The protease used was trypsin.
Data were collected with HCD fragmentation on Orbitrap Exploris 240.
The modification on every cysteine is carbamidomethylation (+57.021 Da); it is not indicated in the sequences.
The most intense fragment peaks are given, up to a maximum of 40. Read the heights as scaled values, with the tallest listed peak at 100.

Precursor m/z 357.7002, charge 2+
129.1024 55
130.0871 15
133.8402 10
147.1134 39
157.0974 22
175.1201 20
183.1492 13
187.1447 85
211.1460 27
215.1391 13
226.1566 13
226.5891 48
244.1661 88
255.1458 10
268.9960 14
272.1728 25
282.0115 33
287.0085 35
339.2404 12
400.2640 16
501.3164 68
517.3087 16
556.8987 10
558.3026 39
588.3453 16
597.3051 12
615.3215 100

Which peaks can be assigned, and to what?
175.1201 is y1; 272.1728 is y2; 558.3026 is y6; 615.3215 is y7; 157.0974 is b2; 255.1458 is y2-NH3; 597.3051 is y7-H2O; 129.1024 is a2

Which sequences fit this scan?
VGGGATPR, probability 95%

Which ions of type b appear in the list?
b2.